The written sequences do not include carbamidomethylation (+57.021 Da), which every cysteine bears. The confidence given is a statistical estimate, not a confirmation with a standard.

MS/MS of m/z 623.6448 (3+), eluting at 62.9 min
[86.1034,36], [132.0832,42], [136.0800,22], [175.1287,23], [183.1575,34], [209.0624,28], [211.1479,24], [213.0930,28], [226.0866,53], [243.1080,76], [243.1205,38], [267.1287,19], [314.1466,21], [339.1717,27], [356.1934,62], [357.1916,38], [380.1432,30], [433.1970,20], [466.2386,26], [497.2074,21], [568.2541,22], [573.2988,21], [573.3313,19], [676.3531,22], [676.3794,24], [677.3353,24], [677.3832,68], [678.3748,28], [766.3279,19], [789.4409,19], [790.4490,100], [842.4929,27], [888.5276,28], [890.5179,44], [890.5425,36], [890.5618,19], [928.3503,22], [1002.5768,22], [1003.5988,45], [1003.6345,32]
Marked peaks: 380.1432 [b3-H2O] | 842.4929 [y8] | 568.2541 [b5] | 928.3503 [b8] | 497.2074 [b4] | 573.3313 [y5]
Proposed peptides:
  HEMVAECAVVGIPDTIK, 0.90
Molecular formula: C80H133N21O26S2
Calculated mass: 1867.9172 Da
Cleavages seen: 5 of 16
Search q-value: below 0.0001
Observed mass: 1867.913 Da
Order taken from the database: H1-V4, E6-A8, V10-I12, P13-K17

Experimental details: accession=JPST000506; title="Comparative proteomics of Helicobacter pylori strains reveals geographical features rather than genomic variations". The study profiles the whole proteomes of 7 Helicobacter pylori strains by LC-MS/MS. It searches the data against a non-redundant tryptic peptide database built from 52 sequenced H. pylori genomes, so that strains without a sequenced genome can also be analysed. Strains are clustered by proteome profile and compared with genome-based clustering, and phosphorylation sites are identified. Experimental condition: organism: Helicobacter pylori. Proteolysis was carried out with trypsin.